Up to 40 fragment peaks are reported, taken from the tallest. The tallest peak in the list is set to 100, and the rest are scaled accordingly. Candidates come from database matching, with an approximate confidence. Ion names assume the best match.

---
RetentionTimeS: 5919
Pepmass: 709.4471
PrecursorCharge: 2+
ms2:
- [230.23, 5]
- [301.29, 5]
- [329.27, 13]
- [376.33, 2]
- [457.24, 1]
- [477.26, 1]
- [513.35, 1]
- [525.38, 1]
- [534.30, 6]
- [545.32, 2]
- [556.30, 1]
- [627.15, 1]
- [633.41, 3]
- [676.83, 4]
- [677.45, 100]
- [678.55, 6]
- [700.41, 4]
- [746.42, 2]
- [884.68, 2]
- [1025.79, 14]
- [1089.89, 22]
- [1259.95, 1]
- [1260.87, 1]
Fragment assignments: a1 = 301.29 | b1 = 329.27 | y1 = 376.33 | y2 = 477.26 | b3 = 525.38 | y3 = 534.30 | y8^2 = 545.32 | y4 = 633.41 | prec-H2O^2 = 700.41 | y8 = 1089.89
Likeliest peptide: [+229.1629]-VPVM[+15.9949]LVGTK[+229.1629]
Posterior probability: 99%
Molecular formula: C59[13C]8H118N12[15N]2O16S | Theoretical neutral mass: 1416.8780 Da | Precursor error: +1.2 ppm | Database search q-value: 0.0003 | Source protein: Rho-related protein rac1A (PAPYR_7226, A0ABQ8UJ44) | Residues: 142-150 | Protein's organism: Paratrimastix pyriformis | Order taken from the database: P2-V3, M4-L5

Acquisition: The sample was prepared from Paratrimastix pyriformis. Experimental condition: material: cells; tmt channels: differential centrifugation subcellular fractions (LOPIT). Proteins were proteolysed with trypsin. Mass spectrometer: Orbitrap Fusion. Fragmentation method: CID. Low-resolution MS/MS; allow 0.5 m/z on fragment masses.